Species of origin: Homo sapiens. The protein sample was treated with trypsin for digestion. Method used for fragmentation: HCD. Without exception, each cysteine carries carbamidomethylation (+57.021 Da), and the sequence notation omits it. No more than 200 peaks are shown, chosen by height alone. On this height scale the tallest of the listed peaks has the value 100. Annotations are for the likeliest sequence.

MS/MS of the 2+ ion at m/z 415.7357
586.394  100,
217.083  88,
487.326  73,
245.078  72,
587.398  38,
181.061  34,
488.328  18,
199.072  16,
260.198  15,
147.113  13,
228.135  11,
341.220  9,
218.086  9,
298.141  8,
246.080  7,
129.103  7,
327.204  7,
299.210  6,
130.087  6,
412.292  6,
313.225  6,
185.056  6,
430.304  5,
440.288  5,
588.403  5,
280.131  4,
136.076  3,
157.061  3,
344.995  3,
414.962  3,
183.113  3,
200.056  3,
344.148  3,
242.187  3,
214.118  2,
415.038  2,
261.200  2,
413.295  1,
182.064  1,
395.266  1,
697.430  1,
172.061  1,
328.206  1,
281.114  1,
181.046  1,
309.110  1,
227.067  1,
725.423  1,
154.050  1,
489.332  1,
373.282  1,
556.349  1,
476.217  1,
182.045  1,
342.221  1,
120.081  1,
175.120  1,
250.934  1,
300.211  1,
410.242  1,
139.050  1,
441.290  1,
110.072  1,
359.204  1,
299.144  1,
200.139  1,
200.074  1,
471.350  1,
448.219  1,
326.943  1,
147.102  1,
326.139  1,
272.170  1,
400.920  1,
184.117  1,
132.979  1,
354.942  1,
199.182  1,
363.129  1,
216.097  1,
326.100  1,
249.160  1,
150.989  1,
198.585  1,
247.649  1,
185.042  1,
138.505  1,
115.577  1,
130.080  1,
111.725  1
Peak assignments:
147.113  y1+
260.198  y2+
373.282  y3+
430.304  y4+
487.326  y5+
586.394  y6+
245.078  b2+
344.148  b3+
129.103  y1-H2O+
130.087  y1-NH3+
242.187  y2-H2O+
412.292  y4-H2O+
697.430  y7-H2O+
227.067  b2-H2O+
326.139  b3-H2O+
217.083  a2+
214.118  VGG internal
228.135  GGL internal
327.204  VGGL internal
341.220  GGLI internal
218.086  a2+ iso1
246.080  b2+ iso1
261.200  y2+ iso1
328.206  VGGL internal iso1
342.221  GGLI internal iso1
413.295  y4-H2O+ iso1
488.328  y5+ iso1
489.332  y5+ iso2
587.398  y6+ iso1
588.403  y6+ iso2
Call: N(deam)EVGGLIK
Probability correct: 0.99
Other possibilities: none found
Theoretical neutral mass: 829.4545 Da | Error: +2.8 ppm | Protein match: Tryptophan 5-hydroxylase 1 (TPH1, P17752) | Observed mass: 829.457 Da | Residues whose order the peaks leave open: N1-E2